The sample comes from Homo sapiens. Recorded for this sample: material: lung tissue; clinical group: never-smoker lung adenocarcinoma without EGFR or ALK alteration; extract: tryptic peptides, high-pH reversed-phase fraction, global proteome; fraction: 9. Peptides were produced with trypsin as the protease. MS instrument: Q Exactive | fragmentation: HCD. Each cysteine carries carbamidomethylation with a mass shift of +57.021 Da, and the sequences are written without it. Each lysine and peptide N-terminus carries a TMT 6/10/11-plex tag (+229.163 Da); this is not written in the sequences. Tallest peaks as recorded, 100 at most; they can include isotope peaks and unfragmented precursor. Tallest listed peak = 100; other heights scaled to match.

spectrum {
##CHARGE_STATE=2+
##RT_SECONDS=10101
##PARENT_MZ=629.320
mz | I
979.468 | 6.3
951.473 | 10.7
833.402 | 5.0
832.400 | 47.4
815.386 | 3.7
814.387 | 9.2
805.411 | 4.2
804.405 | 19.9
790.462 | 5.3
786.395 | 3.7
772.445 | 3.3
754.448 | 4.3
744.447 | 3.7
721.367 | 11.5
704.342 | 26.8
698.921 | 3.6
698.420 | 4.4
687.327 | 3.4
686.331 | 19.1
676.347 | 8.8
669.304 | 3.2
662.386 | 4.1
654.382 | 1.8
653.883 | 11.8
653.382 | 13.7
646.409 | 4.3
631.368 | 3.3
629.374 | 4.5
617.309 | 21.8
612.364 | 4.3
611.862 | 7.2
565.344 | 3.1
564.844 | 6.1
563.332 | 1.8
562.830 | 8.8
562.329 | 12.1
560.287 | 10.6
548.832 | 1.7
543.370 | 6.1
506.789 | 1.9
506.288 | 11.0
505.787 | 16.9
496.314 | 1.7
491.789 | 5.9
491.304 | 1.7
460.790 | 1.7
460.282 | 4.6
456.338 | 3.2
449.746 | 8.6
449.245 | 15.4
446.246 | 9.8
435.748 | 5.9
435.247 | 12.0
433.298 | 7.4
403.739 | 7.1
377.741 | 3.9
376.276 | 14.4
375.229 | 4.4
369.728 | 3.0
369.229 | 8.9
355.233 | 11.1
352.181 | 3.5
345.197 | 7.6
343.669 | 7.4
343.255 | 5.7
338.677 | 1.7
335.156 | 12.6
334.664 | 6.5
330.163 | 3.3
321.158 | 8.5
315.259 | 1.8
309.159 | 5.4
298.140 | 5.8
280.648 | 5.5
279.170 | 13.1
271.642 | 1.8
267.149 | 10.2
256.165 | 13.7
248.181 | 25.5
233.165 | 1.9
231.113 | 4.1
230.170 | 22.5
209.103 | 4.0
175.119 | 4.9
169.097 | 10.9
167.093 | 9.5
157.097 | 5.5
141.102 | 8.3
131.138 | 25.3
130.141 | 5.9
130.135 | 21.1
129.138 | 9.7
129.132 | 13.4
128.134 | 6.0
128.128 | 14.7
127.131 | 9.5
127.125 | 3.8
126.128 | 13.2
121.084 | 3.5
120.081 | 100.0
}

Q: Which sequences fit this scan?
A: DTNGSQFFI, probability 99%

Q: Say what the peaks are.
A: 120.081: imm. F, 121.084: imm. F 13C, 126.128: reporter ion, 127.125: reporter ion, 127.131: reporter ion, 128.128: reporter ion, 128.134: reporter ion, 129.132: reporter ion, 129.138: reporter ion, 130.135: reporter ion, 130.141: reporter ion, 131.138: reporter ion, 230.170: cleaved tag, 279.170: y2, 345.197: b1, 446.246: b2, 560.287: b3, 617.309: b4, 676.347: a5, 686.331: b5-H2O, 704.342: b5, 804.405: a6, 805.411: a6 13C, 814.387: b6-H2O, 815.386: b6-H2O 13C, 832.400: b6, 833.402: b6 13C, 951.473: a7, 979.468: b7

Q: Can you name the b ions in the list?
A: b1, b2, b3, b4, b5, b6 and b7.

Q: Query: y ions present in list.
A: y2.

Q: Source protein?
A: Peptidyl-prolyl cis-trans isomerase G (PPIG, Q13427), residues 118 to 126 (other genes whose proteins hold it: 2).

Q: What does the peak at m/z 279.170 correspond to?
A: What appears at m/z 279.170 is y2, namely the last 2 residues (FI), charge 1+.